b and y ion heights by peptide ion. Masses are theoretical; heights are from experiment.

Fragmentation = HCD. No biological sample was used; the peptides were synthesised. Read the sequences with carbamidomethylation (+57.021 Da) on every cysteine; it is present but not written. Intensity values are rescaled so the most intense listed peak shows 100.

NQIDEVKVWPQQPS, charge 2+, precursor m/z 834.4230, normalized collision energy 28
  106.050(4%) y1+
  203.103(100%) y2+
  243.109(71%) b2+
  331.161(10%) y3+
  356.193(24%) b3+
  471.220(6%) b4+
  556.273(55%) y5+
  600.262(12%) b5+
  669.346(4%) b11++
  699.331(12%) b6+
  733.375(10%) b12++
  742.352(16%) y6+
  827.426(4%) b7+
  926.494(27%) b8+
  969.515(12%) y8+
  1068.584(8%) y9+
  1112.573(49%) b9+
  1197.626(4%) y10+
  1312.653(18%) y11+
  1337.685(8%) b11+
  1425.737(12%) y12+
  1465.743(20%) b12+

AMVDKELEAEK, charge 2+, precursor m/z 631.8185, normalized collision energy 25
  147.113(27%) y1+
  203.085(57%) b2+
  276.155(8%) y2+
  302.153(12%) b3+
  347.193(27%) y3+
  417.180(14%) b4+
  423.732(9%) y7++
  476.235(10%) y4+
  481.245(13%) y8++
  530.780(100%) y9++
  589.319(12%) y5+
  596.300(30%) y10++
  674.318(8%) b6+
  718.362(30%) y6+
  787.402(9%) b7+
  846.457(27%) y7+
  916.444(19%) b8+
  961.484(66%) y8+
  987.482(12%) b9+
  1060.552(54%) y9+
  1116.524(16%) b10+

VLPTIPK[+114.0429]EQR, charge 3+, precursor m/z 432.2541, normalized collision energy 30
  175.119(4%) y1+
  213.160(17%) b2+
  303.178(10%) y2+
  386.209(48%) y5++
  432.220(11%) y3+
  442.751(7%) y6++
  541.801(18%) y8++
  674.358(6%) y4+
  771.411(100%) y5+
  884.495(17%) y6+
  985.543(13%) y7+

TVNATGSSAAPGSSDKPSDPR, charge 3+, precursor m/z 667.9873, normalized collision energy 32
  175.119(4%) y1+
  201.123(10%) b2+
  272.172(100%) y2+
  315.166(8%) b3+
  386.203(3%) b4+
  571.283(3%) y5+
  571.775(3%) y11++
  607.294(1%) y12++
  699.378(3%) y6+
  758.355(3%) y16++
  808.879(3%) y17++
  844.398(1%) y18++
  901.437(3%) y8+
  1142.544(9%) y11+
  1213.581(1%) y12+

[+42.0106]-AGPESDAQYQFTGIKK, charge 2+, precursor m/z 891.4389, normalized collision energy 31
  147.113(28%) y1+
  171.076(6%) b2+
  268.129(43%) b3+
  275.208(78%) y2+
  388.292(11%) y3+
  397.172(58%) b4+
  445.313(71%) y4+
  484.204(21%) b5+
  546.361(76%) y5+
  556.809(3%) y9++
  592.327(12%) y10++
  599.231(22%) b6+
  649.841(6%) y11++
  670.268(20%) b7+
  757.878(3%) y13++
  806.404(57%) y14++
  821.488(48%) y7+
  834.915(81%) y15++
  961.390(17%) b9+
  984.551(100%) y8+
  1112.610(51%) y9+
  1183.647(74%) y10+
  1236.517(3%) b11+
  1298.674(51%) y11+
  1337.564(2%) b12+
  1385.706(52%) y12+
  1514.749(12%) y13+
  1611.801(3%) y14+

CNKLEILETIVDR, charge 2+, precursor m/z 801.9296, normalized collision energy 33
  175.119(41%) y1+
  275.081(35%) b2+
  290.146(6%) y2+
  389.214(7%) y3+
  403.176(21%) b3+
  502.298(7%) y4+
  516.260(40%) b4+
  603.346(22%) y5+
  645.302(20%) b5+
  664.893(19%) y11++
  721.914(4%) y12++
  732.389(29%) y6+
  758.387(9%) b6+
  845.473(57%) y7+
  871.471(3%) b7+
  958.557(58%) y8+
  1000.513(3%) b8+
  1087.599(100%) y9+
  1101.561(2%) b9+
  1200.683(72%) y10+
  1328.778(12%) y11+

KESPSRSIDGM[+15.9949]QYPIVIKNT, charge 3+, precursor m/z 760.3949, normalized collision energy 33
  120.066(29%) y1+
  173.092(21%) b3++
  234.108(42%) y2+
  258.145(21%) b2+
  345.177(38%) b3+
  362.203(100%) y3+
  392.750(12%) y7++
  475.287(33%) y4+
  500.757(29%) b9++
  574.356(12%) y5+
  602.785(21%) b11++
  666.814(67%) b12++
  748.346(75%) b13++
  754.395(4%) y13++
  784.493(33%) y7+
  796.872(25%) b14++
  853.414(46%) b15++
  885.479(8%) b8+
  902.949(25%) b16++
  959.491(8%) b17++
  1000.506(21%) b9+
  1011.520(8%) y18++
  1204.563(4%) b11+